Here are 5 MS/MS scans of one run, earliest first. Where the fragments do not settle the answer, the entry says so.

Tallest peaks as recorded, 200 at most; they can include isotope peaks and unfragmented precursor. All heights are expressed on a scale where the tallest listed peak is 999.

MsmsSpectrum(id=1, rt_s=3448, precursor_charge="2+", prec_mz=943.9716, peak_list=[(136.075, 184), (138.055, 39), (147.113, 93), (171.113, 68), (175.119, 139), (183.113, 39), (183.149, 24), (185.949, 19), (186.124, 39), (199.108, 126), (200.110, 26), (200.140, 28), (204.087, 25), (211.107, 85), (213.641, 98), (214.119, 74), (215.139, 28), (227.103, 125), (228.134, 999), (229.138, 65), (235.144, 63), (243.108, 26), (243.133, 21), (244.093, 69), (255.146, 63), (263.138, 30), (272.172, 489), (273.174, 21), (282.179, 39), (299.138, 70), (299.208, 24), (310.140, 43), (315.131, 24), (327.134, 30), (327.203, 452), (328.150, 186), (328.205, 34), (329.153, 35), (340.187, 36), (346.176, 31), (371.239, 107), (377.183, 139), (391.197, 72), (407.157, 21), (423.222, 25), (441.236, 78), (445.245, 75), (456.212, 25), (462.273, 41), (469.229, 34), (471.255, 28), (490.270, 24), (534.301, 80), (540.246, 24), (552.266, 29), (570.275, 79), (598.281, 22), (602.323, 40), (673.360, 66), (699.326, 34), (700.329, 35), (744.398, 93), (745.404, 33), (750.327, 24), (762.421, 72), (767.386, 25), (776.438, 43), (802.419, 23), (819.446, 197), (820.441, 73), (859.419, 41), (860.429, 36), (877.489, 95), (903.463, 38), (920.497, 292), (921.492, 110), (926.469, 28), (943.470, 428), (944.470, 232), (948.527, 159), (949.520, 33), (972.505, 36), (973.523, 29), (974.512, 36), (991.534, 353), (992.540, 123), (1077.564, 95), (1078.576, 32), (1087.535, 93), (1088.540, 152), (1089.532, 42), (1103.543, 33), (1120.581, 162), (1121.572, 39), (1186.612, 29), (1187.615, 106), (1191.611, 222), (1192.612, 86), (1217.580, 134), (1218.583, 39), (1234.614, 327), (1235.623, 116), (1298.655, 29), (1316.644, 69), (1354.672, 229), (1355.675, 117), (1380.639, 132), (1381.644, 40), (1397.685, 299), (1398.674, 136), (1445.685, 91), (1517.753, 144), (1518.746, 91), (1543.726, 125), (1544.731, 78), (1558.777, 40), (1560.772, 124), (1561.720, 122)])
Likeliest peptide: INVYYNEATGGK(carb)YVPR
Est. probability: 0.90
Alternatives: none found
Theoretical neutral mass: 1885.9323 Da
Backbone bonds with an ion: 13 of 15
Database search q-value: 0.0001
Peak identities: immonium Y 136.075 | y1 175.119 | int(NV-CO) 186.124 | a2 200.140 | b2-NH3 211.107 | int(NV) 214.119 | b2 228.134 | b2 iso1 229.138 | int(VY-CO) 235.144 | int(NE) 244.093 | y2-NH3 255.146 | int(VY) 263.138 | y2 272.172 | y2 iso1 273.174 | int(YY-CO) 299.138 | a3 299.208 | int(NEA) 315.131 | int(YY) 327.134 | b3 327.203 | b3 iso1 328.205 | y3 371.239 | int(NVY) 377.183 | int(YNE) 407.157 | a4 462.273 | b4 490.270 | y4 534.301 | int(NVYY) 540.246 | y6 762.421 | y7-NH3 802.419 | y7 819.446 | y8-NH3 903.463 | y8 920.497 | y8 iso1 921.492 | y9-H2O 973.523 | y9-NH3 974.512 | y9 991.534 | y9 iso1 992.540 | y10-NH3 1103.543 | y10 1120.581 | y11-NH3 1217.580 | y11-NH3 iso1 1218.583 | y11 1234.614 | y11 iso1 1235.623 | y12-NH3 1380.639 | y12-NH3 iso1 1381.644 | y12 1397.685 | y13-NH3 1543.726 | y13-NH3 iso1 1544.731

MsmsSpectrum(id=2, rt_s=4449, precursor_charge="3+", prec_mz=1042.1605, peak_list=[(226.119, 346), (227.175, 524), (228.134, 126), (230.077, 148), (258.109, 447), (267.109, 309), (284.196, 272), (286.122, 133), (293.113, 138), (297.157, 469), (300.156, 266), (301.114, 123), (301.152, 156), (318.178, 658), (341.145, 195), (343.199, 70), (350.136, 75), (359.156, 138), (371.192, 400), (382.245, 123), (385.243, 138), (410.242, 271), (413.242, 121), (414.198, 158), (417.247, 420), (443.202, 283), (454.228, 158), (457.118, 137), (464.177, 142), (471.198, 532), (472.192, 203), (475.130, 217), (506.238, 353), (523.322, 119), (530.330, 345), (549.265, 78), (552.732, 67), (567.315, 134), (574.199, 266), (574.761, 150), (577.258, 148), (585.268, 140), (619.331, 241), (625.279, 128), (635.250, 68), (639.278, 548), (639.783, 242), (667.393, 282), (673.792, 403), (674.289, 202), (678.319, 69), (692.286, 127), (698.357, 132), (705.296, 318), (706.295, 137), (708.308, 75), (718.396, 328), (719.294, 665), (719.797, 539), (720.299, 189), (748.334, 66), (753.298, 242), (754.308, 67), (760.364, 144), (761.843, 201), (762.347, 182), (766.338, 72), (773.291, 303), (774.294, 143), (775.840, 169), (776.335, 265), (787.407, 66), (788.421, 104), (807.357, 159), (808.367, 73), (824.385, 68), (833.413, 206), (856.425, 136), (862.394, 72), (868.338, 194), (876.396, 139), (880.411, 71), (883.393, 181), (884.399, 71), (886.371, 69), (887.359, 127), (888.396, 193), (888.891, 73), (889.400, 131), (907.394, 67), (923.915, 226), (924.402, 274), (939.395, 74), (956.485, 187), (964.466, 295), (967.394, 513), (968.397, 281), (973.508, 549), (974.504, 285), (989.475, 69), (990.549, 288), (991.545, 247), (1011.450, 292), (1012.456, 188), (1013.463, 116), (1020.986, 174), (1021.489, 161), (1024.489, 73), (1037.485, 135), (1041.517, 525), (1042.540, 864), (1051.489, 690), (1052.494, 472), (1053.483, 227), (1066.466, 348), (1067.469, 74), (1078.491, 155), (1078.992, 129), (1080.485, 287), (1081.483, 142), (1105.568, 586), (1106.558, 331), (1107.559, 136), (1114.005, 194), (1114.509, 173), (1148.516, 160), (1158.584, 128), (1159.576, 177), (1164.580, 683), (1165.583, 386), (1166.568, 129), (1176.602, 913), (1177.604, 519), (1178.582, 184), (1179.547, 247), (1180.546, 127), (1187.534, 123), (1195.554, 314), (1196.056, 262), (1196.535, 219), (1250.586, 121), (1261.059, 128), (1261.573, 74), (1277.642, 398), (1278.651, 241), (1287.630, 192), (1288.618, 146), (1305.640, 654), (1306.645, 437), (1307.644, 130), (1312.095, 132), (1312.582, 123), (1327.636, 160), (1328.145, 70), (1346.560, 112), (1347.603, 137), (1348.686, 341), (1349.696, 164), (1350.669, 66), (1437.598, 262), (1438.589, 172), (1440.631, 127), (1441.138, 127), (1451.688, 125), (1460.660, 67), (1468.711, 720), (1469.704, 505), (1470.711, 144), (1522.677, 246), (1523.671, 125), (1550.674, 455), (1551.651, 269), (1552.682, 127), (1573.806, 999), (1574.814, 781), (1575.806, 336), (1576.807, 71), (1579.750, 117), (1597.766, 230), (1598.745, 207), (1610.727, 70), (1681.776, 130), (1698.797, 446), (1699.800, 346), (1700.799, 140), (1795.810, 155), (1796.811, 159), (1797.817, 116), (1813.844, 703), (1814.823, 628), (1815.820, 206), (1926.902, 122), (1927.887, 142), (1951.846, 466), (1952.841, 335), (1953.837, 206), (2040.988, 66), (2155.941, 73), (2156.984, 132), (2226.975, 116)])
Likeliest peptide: GFEHPSEVQHEC(cam)IPQAILSMDVLC(cam)QAK via the M+1 peak
Est. probability: 0.98
Alternatives: none found
Theoretical neutral mass: 3122.4624 Da
Backbone bonds with an ion: 16 of 26
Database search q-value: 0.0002
Peak identities: int(PQA) 297.157 | int(AILS) 385.243 | int(IPQA) 410.242 | a4 443.202 | b4 471.198 | y4 506.238 | int(PQAIL) 523.322 | b10++ 574.761 | y5 619.331 | b11++ 639.278 | b11++ iso1 639.783 | int(PSEVQH) 678.319 | y6 718.396 | b12++ 719.294 | b12++ iso1 719.797 | b12++ iso2 720.299 | b13++ 775.840 | y14++ 787.407 | y7 833.413 | b8 883.393 | b8 iso1 884.399 | b15++ 888.396 | b15++ iso1 888.891 | b15++ iso2 889.400 | b16++ 923.915 | y8 964.466 | b9 1011.450 | b9 iso1 1012.456 | b9 iso2 1013.463 | y9 1051.489 | y9 iso1 1052.494 | b10 1148.516 | y10 1164.580 | y10 iso1 1165.583 | y11 1277.642 | y11 iso1 1278.651 | y12 1348.686 | y12 iso1 1349.696 | b12 1437.598 | b12 iso1 1438.589 | y25-NH3++ 1451.688 | a13 1522.677 | a13 iso1 1523.671 | b13 1550.674 | y14 1573.806 | y14 iso1 1574.814 | y14 iso2 1575.806 | y14 iso3 1576.807

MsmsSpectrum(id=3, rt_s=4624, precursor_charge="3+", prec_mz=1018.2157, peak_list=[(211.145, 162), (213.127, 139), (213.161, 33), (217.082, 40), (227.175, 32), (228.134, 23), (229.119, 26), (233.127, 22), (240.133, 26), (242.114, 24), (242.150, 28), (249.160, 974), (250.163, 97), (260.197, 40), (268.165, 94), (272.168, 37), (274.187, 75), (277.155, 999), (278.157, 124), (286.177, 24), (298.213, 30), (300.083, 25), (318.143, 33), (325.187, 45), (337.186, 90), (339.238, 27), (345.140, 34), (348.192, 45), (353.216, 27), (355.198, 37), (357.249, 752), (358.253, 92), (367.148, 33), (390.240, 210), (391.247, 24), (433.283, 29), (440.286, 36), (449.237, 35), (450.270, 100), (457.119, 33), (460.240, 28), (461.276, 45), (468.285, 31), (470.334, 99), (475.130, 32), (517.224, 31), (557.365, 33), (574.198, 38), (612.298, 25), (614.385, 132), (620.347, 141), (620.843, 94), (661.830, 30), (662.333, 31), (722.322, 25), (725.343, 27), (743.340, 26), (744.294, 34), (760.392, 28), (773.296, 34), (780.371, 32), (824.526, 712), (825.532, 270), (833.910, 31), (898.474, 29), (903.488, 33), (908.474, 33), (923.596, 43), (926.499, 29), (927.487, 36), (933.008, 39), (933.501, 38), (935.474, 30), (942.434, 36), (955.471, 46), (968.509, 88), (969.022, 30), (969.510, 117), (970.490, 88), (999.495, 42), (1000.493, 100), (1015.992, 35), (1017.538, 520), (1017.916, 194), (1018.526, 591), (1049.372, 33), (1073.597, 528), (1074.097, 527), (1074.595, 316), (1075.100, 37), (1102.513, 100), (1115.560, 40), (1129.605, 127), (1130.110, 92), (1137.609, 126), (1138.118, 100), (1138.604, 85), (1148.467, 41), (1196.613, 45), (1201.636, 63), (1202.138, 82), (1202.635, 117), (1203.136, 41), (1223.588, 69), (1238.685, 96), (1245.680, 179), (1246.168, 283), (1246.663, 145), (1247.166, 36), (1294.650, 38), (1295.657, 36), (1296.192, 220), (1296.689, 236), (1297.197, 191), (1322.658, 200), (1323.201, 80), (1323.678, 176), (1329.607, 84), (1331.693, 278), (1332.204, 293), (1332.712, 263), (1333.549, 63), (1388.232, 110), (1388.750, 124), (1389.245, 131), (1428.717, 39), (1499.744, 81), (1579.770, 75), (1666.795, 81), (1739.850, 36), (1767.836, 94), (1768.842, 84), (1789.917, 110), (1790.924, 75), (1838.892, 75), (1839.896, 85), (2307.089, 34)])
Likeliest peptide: YLIATSEQPIAAFHRDEWVPIGSLPIK via the M+1 peak
Est. probability: 0.99
Alternatives: none found
Theoretical neutral mass: 3050.6229 Da
Backbone bonds with an ion: 15 of 26
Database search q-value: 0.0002
Peak identities: int(PI) 211.145 | int(SE) 217.082 | int(LI) 227.175 | a2 249.160 | a2 iso1 250.163 | y2 260.197 | int(PIG) 268.165 | b2 277.155 | b2 iso1 278.157 | int(IAT) 286.177 | int(LIA) 298.213 | y3-H2O 339.238 | int(SEQ) 345.140 | int(PIAA) 353.216 | int(PIGS) 355.198 | y3 357.249 | y3 iso1 358.253 | b3 390.240 | b3 iso1 391.247 | a4 433.283 | b4 461.276 | int(PIGSL) 468.285 | y4 470.334 | y5 557.365 | y6 614.385 | b7-H2O 760.392 | y8 824.526 | y8 iso1 825.532 | b16-H2O++ 898.474 | y9 923.596 | y16++ 933.008 | y17++ 968.509 | y19++ 1073.597 | y19++ iso1 1074.097 | y19++ iso2 1074.595 | y19++ iso3 1075.100 | y20++ 1137.609 | y20++ iso1 1138.118 | y22++ 1245.680 | y23++ 1296.192 | y23++ iso1 1296.689 | y23++ iso2 1297.197 | y24-NH3++ 1323.201 | y24++ 1331.693 | y24++ iso1 1332.204 | y24++ iso2 1332.712 | y25++ 1388.232

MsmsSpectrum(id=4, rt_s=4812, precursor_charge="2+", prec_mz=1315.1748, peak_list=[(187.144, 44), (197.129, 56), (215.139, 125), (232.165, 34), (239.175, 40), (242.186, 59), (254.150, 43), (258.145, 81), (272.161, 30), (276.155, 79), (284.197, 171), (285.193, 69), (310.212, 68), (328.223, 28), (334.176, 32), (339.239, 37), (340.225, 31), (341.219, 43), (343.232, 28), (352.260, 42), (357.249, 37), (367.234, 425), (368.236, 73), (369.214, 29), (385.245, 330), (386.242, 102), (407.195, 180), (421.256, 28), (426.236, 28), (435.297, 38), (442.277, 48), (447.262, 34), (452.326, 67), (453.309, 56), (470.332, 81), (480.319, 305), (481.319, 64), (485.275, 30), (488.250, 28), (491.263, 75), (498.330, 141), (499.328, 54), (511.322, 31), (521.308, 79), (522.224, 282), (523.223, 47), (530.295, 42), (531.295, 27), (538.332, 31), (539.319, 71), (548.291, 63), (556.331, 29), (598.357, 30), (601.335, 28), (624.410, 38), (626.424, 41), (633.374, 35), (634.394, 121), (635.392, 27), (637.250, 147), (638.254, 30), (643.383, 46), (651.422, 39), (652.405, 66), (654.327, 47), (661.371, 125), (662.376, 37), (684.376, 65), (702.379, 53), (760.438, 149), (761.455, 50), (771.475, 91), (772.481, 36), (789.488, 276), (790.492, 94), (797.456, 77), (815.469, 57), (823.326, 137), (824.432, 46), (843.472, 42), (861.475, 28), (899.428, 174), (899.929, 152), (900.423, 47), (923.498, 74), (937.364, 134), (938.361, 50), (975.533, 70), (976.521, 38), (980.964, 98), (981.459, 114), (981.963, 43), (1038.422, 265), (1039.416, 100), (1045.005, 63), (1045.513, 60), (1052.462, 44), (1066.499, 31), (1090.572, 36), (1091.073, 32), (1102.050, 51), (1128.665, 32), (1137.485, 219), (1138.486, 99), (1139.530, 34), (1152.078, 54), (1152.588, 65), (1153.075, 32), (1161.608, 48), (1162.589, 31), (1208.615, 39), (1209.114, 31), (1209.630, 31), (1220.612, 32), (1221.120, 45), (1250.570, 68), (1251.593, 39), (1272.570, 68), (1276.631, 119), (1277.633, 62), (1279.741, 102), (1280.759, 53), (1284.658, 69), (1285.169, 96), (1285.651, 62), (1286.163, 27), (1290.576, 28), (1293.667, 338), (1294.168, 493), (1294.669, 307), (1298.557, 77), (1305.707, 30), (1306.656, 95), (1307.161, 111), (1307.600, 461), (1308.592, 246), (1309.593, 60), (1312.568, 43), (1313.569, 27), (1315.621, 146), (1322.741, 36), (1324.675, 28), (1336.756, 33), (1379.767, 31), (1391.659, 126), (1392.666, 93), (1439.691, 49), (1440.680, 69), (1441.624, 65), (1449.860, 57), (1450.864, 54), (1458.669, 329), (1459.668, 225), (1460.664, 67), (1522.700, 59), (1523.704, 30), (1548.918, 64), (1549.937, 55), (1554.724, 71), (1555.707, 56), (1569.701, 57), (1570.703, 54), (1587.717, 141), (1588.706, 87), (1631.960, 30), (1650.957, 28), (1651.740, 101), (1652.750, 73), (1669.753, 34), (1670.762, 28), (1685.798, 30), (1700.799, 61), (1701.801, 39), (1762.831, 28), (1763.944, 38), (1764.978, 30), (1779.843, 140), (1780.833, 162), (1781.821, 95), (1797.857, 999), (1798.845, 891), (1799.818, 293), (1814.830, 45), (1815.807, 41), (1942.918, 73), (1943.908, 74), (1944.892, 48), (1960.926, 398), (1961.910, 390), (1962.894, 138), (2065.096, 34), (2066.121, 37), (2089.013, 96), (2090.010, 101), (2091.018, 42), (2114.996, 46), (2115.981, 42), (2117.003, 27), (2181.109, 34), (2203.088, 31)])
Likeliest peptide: GILTLKYPIEH(cam)GIVTNWDDMEK
Est. probability: 0.60
Alternatives: GILTLKYPIE(cam)HGIVTNWDDMEK (0.05)
The fragments leave the site open.
Peak identities (top candidate): y2-H2O 258.145 | y2 276.155 | b3 284.197 | int(ILT-H2O) 310.212 | int(ILT) 328.223 | int(TLK) 343.232 | a4 357.249 | b4-H2O 367.234 | b4-H2O iso1 368.236 | b4 385.245 | y3 407.195 | a5 470.332 | b5-H2O 480.319 | b5-H2O iso1 481.319 | b5 498.330 | y4 522.224 | y4 iso1 523.223 | b6 626.424 | y5 637.250 | y5 iso1 638.254 | b7-H2O 771.475 | b7-H2O iso1 772.481 | b7 789.488 | b7 iso1 790.492 | y6 823.326 | y7 937.364 | y7 iso1 938.361 | y8 1038.422 | y8 iso1 1039.416 | y17++ 1066.499 | b10 1128.665 | y9 1137.485 | y9 iso1 1138.486 | y10 1250.570 | y11-NH3 1290.576 | b11-NH3 1305.707 | p-NH3++ 1306.656 | p-NH3++ iso1 1307.161 | y11 1307.600 | b11 1322.741 | b12 1379.767 | y17-NH3 2114.996

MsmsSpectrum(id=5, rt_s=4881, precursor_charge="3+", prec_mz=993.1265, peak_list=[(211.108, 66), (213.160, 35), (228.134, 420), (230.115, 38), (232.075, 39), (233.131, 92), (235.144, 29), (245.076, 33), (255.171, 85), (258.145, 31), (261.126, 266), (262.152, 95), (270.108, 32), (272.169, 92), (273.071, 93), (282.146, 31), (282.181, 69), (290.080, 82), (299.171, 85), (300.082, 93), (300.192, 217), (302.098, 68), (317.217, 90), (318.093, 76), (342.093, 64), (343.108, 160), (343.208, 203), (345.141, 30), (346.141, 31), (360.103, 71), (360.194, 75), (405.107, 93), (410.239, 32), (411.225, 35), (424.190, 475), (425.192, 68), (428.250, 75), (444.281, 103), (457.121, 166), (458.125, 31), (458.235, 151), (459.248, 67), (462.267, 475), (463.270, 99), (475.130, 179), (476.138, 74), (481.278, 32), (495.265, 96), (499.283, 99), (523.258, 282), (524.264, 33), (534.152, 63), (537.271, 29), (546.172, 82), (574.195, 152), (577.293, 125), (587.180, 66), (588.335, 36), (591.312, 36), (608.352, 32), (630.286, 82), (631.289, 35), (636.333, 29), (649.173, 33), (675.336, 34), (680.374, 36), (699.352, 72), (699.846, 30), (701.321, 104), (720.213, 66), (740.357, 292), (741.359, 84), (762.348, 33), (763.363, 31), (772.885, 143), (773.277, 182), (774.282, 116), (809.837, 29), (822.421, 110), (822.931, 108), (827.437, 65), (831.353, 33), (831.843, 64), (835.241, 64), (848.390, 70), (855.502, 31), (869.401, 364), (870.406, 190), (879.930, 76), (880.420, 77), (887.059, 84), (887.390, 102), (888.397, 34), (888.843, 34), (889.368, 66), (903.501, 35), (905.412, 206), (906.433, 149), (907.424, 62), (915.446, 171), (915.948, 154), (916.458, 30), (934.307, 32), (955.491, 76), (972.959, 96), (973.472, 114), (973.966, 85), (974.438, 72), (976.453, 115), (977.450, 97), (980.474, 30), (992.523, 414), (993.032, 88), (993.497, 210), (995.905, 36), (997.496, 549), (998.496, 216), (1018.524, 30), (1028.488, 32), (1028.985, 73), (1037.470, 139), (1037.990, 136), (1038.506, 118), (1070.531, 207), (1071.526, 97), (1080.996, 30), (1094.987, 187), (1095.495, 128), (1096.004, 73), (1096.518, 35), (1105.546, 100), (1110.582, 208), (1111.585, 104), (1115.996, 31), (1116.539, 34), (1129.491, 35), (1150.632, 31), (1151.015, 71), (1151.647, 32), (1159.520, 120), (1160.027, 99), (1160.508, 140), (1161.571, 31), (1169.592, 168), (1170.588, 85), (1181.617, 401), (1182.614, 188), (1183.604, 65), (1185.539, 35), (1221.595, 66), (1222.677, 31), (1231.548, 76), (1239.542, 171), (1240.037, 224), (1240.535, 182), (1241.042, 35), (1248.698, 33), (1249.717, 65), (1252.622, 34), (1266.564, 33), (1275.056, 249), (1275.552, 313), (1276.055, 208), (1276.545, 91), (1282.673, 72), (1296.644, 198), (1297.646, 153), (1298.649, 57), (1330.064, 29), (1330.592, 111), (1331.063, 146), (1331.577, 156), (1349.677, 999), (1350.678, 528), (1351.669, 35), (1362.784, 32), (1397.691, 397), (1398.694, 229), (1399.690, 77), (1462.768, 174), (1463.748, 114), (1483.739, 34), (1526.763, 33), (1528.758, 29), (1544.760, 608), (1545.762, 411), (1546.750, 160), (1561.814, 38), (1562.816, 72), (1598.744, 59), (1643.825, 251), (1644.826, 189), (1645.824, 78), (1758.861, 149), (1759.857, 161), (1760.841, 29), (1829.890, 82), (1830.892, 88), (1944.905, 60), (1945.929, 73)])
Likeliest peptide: SLVQAC(cam)EDEDADVFTDAIKEYDSISR via the M+1 peak
Est. probability: 0.99
Alternatives: none found
Theoretical neutral mass: 2975.3342 Da
Backbone bonds with an ion: 20 of 25
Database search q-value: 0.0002
Peak identities: int(LV) 213.160 | int(VQ) 228.134 | int(AC(cam)) 232.075 | int(ED) 245.076 | int(KE) 258.145 | y2 262.152 | b3-H2O 282.181 | int(C(cam)E) 290.080 | int(VQA) 299.171 | b3 300.192 | int(DAD) 302.098 | int(DED-H2O) 342.093 | int(DED) 360.103 | int(C(cam)ED) 405.107 | b4-H2O 410.239 | b4-NH3 411.225 | b4 428.250 | y4 462.267 | y4 iso1 463.270 | b5-H2O 481.278 | b5 499.283 | int(C(cam)EDE) 534.152 | y5 577.293 | y10++ 591.312 | y12++ 699.352 | y6 740.357 | y6 iso1 741.359 | y13++ 772.885 | y14++ 822.421 | y7 869.401 | y7 iso1 870.406 | y15++ 879.930 | y16++ 915.446 | y16++ iso1 915.948 | y16++ iso2 916.458 | y17++ 972.959 | y8-NH3 980.474 | y8 997.496 | y8 iso1 998.496 | y18-H2O++ 1028.488 | y18-H2O++ iso1 1028.985 | y19++ 1094.987 | y19++ iso1 1095.495 | y19++ iso2 1096.004 | y9 1110.582 | y9 iso1 1111.585 | y20-NH3++ 1151.015 | y20++ 1159.520 | y20++ iso1 1160.027 | y10 1181.617 | y10 iso1 1182.614 | y21++ 1239.542 | y21++ iso1 1240.037 | y21++ iso2 1240.535 | y21++ iso3 1241.042 | y22++ 1275.056 | y22++ iso1 1275.552 | y22++ iso2 1276.055 | y11 1296.644 | y11 iso1 1297.646 | y11 iso2 1298.649 | y23-H2O++ 1330.064 | y12 1397.691 | y12 iso1 1398.694 | y12 iso2 1399.690 | y13-H2O 1526.763 | y13 1544.760 | y13 iso1 1545.762 | y14 1643.825 | y14 iso1 1644.826 | y14 iso2 1645.824 | y15 1758.861 | y15 iso1 1759.857 | y16 1829.890 | y16 iso1 1830.892 | y17 1944.905

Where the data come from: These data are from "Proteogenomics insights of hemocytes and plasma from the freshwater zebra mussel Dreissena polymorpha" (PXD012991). Derived from Dreissena polymorpha. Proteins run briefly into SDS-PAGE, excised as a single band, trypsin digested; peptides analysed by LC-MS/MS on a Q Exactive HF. The sample was digested using trypsin.